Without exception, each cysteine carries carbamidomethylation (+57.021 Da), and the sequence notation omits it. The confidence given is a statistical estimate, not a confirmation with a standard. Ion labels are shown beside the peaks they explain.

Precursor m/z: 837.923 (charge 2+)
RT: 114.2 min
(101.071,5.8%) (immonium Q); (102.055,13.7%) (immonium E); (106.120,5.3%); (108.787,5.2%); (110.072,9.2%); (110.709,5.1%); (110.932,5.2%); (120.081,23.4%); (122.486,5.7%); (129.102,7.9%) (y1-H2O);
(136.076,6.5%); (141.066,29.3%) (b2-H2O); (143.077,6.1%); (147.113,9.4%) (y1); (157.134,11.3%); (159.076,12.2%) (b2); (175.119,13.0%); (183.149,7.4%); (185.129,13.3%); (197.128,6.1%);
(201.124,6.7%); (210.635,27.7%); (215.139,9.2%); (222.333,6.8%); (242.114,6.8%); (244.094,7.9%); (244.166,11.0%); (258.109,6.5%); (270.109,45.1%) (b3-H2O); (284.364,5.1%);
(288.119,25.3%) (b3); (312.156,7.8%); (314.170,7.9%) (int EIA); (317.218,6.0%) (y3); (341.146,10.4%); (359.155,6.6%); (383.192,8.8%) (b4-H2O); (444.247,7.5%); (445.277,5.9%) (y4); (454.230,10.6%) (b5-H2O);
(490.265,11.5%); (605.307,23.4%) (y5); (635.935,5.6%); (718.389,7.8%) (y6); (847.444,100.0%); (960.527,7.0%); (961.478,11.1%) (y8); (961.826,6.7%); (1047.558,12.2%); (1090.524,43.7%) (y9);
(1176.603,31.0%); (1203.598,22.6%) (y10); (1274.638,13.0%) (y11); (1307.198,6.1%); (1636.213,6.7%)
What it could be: {"GTEIAIEDQICQGLK": "near certain"}
Mods: only the fixed ones
Calculated mass: 1673.8294 Da
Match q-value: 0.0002
Source protein: Non-selective voltage-gated ion channel VDAC2 (VDAC2, P45880)
Residues: 93-107
Species: Homo sapiens
Measured neutral mass: 1673.831 Da
Peptide ends: one end was not made by the enzyme
Residues the ladder does not order: G1-T2, D8-Q9, G13-L14

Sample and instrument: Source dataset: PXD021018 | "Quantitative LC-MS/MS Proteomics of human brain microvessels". The sample was obtained from Homo sapiens. Recorded for this sample: material: brain microvessels; extract: tryptic peptides (FASP). Cleaved with trypsin. Spectra were acquired by HCD fragmentation; the instrument was Q Exactive HF.